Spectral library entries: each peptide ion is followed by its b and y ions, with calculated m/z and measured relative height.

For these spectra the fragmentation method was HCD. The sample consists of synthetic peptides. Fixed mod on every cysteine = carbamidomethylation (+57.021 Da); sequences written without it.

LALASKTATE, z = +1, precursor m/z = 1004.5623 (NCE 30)
<peaks>
* 857.509 <34%> b9
* 756.461 <64%> b8
* 707.357 <17%> y7
* 685.424 <100%> b7
* 636.320 <48%> y6
* 584.377 <35%> b6
* 549.288 <37%> y5
* 456.282 <32%> b5
* 369.250 <43%> b4
* 298.213 <50%> b3
* 185.128 <31%> b2
</peaks>

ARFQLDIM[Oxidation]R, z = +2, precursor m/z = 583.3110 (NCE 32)
<peaks>
* 991.503 <9%> b8
* 938.476 <10%> y7
* 844.468 <19%> b7
* 791.408 <7%> y6
* 731.383 <100%> b6
* 663.349 <6%> y5
* 616.357 <6%> b5
* 550.265 <6%> y4
* 547.792 <2%> y8^2
* 503.272 <4%> b4
* 435.238 <36%> y3
* 375.214 <4%> b3
* 322.154 <3%> y2
* 228.146 <12%> b2
* 175.119 <26%> y1
</peaks>

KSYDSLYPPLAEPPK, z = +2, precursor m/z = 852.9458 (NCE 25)
<peaks>
* 1576.789 <4%> y14
* 1489.757 <1%> y13
* 1364.673 <25%> b12
* 1326.694 <4%> y12
* 1235.631 <4%> b11
* 1211.667 <13%> y11
* 1164.594 <4%> b10
* 1124.635 <6%> y10
* 1011.551 <32%> y9
* 954.457 <4%> b8
* 857.404 <66%> b7
* 848.488 <100%> y8
* 751.435 <4%> y7
* 694.341 <22%> b6
* 682.840 <1%> b12^2
* 581.257 <3%> b5
* 541.298 <3%> y5
* 494.225 <20%> b4
* 470.261 <4%> y4
* 379.198 <2%> b3
* 341.218 <79%> y3
* 244.166 <5%> y2
* 216.134 <4%> b2
</peaks>

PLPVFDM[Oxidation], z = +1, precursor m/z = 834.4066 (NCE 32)
<peaks>
* 737.354 <7%> y6
* 669.361 <4%> b6
* 624.270 <100%> y5
* 554.334 <5%> b5
* 527.217 <5%> y4
* 428.149 <50%> y3
* 407.265 <19%> b4
* 308.197 <22%> b3
* 281.080 <24%> y2
* 211.144 <32%> b2
* 166.053 <25%> y1
</peaks>